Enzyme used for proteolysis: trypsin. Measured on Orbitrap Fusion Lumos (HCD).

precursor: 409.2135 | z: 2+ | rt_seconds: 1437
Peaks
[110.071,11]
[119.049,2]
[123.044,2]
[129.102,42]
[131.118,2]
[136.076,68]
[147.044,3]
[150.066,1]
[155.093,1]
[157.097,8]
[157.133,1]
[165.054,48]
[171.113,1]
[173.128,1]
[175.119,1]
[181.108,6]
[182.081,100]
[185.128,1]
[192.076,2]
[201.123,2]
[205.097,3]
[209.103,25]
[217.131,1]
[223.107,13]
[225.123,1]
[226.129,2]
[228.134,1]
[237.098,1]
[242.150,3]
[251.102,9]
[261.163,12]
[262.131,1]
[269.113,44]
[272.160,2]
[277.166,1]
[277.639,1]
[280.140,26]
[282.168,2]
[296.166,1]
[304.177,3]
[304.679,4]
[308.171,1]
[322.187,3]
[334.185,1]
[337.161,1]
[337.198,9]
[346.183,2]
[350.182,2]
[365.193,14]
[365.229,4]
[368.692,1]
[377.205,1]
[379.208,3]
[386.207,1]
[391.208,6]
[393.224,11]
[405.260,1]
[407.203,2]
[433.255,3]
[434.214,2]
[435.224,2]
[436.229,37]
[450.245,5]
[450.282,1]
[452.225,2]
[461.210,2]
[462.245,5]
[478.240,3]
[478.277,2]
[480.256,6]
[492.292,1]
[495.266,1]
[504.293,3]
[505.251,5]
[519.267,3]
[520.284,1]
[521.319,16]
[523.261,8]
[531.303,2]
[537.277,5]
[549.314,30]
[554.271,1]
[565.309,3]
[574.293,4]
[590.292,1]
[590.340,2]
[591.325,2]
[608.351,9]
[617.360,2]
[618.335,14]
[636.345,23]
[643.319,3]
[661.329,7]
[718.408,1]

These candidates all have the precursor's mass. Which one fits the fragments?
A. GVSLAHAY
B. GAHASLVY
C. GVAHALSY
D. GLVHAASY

C, sequence GVAHALSY.

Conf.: 0.98
Peak labels: [(182.081, "y1"), (269.113, "y2"), (590.292, "y5"), (661.329, "y6"), (157.097, "b2"), (228.134, "b3"), (365.193, "b4"), (436.229, "b5"), (549.314, "b6"), (636.345, "b7"), (251.102, "y2-H2O"), (435.224, "y4-H2O"), (643.319, "y6-H2O"), (531.303, "b6-H2O"), (618.335, "b7-H2O"), (129.102, "a2"), (337.198, "a4"), (521.319, "a6"), (608.351, "a7"), (157.133, "int(AL-CO)"), (171.113, "int(VA)"), (173.128, "int(LS-CO)"), (181.108, "int(AH-CO)"), (185.128, "int(AL)"), (201.123, "int(LS)"), (209.103, "int(AH)"), (272.160, "int(ALS)"), (280.140, "int(AHA)"), (308.171, "int(VAH)"), (322.187, "int(HAL)"), (379.208, "int(VAHA)"), (393.224, "int(AHAL)"), (110.071, "Imm-H"), (136.076, "Imm-Y")]